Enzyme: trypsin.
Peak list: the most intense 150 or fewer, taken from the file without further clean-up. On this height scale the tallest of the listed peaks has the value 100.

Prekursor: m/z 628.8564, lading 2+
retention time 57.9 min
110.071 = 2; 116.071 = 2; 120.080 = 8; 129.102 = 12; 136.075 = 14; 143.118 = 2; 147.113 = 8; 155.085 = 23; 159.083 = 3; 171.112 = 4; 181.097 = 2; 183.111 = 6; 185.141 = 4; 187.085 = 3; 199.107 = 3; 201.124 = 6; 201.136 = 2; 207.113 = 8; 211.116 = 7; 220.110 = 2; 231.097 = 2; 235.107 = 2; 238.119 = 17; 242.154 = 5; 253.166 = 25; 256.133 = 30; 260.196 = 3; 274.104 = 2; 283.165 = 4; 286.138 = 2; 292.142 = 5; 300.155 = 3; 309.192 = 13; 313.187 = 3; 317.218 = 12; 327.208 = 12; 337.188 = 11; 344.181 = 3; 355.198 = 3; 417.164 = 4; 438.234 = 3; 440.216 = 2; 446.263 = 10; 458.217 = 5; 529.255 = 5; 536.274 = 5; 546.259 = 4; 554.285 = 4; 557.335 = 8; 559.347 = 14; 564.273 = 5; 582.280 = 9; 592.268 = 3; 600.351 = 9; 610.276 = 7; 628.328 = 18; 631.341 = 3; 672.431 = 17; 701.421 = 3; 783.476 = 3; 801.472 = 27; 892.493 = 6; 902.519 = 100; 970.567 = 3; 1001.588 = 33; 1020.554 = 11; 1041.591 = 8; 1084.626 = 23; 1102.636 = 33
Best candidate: GPTVTEILEGLK
Match confidence: 0.99
Not ruled out: nothing close
Mods: none
Calculated monoisotopic mass: 1255.7024 Da
Precursor error: -3.3 ppm
Cleavages seen: 11 of 11
Order not shown by the fragments: none
Explained peaks:
129.102: y(1)-H2O
143.118: internal-GL-CO
147.113: y(1)
171.112: internal-GL
181.097: internal-PT-H2O
183.111: internal-TV-H2O
199.107: internal-PT
201.124: internal-TV
231.097: internal-TE
238.119: b(3)-H2O
256.133: b(3)
260.196: y(2)
300.155: internal-LEG
317.218: y(3)
337.188: b(4)-H2O
344.181: internal-TEI
355.198: b(4)
438.234: b(5)-H2O
446.263: y(4)
559.347: y(5)
600.351: y(11)^2
672.431: y(6)
801.472: y(7)
902.519: y(8)
1001.588: y(9)
1084.626: y(10)-H2O
1102.636: y(10)